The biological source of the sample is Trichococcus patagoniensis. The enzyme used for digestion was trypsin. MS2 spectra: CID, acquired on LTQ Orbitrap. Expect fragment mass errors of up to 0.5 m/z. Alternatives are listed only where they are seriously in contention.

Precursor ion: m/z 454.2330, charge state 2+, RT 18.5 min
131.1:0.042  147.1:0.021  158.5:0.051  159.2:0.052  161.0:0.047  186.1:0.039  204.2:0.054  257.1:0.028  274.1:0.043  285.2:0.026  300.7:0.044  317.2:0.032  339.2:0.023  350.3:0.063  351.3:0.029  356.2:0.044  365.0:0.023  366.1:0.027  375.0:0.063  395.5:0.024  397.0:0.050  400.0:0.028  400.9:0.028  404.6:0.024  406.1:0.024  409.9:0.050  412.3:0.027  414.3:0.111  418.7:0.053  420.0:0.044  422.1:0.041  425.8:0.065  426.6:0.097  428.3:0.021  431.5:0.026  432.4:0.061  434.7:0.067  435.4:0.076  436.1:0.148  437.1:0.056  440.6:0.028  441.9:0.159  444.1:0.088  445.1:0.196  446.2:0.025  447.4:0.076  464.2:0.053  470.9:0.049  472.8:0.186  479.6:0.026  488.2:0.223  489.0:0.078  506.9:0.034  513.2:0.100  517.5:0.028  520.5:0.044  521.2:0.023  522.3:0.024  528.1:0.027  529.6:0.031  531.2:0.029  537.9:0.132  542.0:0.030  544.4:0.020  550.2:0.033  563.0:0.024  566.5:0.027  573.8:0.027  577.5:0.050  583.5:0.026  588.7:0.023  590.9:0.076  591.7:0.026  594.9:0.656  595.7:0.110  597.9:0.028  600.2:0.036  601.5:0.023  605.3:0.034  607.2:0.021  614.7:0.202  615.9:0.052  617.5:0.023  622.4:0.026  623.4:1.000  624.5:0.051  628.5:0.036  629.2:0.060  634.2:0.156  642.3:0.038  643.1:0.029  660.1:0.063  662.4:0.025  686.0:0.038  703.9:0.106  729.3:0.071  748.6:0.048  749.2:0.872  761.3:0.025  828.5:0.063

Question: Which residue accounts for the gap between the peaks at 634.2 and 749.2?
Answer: Peak-to-peak difference 115.0; matches aspartate (D), residue mass 115.0.

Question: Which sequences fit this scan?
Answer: SADGLM[+15.9949]IGK
Match probability: 99%

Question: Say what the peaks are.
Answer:
  147.1 y1
  317.2 y3
  444.1 b5
  445.1 prec-H2O++
  634.2 y6
  749.2 y7

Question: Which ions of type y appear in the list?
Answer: y1, y3, y6 and y7.